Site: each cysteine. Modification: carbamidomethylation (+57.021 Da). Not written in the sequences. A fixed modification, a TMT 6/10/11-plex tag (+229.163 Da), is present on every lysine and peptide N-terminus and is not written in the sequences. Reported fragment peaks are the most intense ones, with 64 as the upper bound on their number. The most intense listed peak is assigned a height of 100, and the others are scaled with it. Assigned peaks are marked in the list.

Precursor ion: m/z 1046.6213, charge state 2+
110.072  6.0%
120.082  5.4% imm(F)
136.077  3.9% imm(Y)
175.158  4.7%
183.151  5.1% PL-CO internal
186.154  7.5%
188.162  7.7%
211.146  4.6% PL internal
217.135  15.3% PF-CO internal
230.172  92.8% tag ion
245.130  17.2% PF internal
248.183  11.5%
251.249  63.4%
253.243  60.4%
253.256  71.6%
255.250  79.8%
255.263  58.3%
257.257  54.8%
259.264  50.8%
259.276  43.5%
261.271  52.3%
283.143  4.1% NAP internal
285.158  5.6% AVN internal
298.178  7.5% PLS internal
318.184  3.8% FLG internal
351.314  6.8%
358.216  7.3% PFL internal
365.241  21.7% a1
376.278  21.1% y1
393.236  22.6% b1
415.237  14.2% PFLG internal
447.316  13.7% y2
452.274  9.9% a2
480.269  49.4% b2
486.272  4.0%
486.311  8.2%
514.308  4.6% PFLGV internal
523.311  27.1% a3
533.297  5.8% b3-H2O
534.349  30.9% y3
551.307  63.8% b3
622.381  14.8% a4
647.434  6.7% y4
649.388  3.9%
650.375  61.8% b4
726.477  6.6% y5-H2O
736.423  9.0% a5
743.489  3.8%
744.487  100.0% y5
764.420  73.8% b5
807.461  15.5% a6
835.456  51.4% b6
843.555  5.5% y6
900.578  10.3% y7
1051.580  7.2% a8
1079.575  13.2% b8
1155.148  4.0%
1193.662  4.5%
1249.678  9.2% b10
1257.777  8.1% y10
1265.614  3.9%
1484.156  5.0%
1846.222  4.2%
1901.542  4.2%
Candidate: YSAVNAPFLGVPLSAK [firm, 99%]
Modifications: only the fixed ones; Chemical formula: C93[13C]8H160N20[15N]2O25; Monoisotopic mass: 2091.2134 Da; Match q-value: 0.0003; Protein: Fatty acid amide hydrolase 2 (MGAL_10B065968, A0A8B6C851); Location: 121-136; Order taken from the database: P7-F8

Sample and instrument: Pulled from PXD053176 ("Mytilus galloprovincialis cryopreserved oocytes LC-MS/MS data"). Material from Mytilus galloprovincialis was analysed. Sample conditions: material: oocytes; multiplexed conditions: seawater control, DMSO 1.5 M, ethylene glycol 1.5 M, each cryoprotectant with flash freezing or monitored slow freezing; fraction: 8. The protease used was trypsin. The data come from LTQ Orbitrap Elite.